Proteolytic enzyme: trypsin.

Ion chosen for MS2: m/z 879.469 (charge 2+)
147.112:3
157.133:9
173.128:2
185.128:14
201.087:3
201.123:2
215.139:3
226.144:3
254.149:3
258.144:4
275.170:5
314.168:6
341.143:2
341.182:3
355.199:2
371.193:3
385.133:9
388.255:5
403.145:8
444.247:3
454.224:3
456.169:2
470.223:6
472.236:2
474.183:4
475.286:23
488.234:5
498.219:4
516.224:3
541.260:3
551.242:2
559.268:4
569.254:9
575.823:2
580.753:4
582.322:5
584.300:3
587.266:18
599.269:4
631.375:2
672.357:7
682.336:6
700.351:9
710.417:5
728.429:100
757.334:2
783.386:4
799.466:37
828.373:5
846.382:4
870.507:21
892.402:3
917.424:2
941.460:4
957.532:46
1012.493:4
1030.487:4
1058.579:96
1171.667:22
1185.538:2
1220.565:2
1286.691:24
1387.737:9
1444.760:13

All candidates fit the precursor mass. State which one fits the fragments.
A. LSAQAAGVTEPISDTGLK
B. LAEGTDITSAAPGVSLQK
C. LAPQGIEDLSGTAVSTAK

B: LAEGTDITSAAPGVSLQK. Count of matched b and y ions: 2 for A, 20 for B and 2 for C.

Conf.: 0.99
Marked peaks: {"147.112": "y(1)", "275.170": "y(2)", "388.255": "y(3)", "475.286": "y(4)", "631.375": "y(6)", "728.429": "y(7)", "799.466": "y(8)", "870.507": "y(9)", "957.532": "y(10)", "1058.579": "y(11)", "1171.667": "y(12)", "1286.691": "y(13)", "1387.737": "y(14)", "1444.760": "y(15)", "185.128": "b(2)", "314.168": "b(3)", "371.193": "b(4)", "472.236": "b(5)", "587.266": "b(6)", "700.351": "b(7)", "258.144": "y(2)-NH3", "710.417": "y(7)-H2O", "454.224": "b(5)-H2O", "569.254": "b(6)-H2O", "682.336": "b(7)-H2O", "783.386": "b(8)-H2O", "941.460": "b(10)-H2O", "1012.493": "b(11)-H2O", "157.133": "a(2)", "444.247": "a(5)", "559.268": "a(6)", "672.357": "a(7)", "173.128": "int(SL-CO)", "201.087": "int(AE)", "201.123": "int(SL)", "215.139": "int(IT)", "254.149": "int(PGV)", "341.182": "int(PGVS)", "403.145": "int(EGTD)", "582.322": "int(PGVSLQ)"}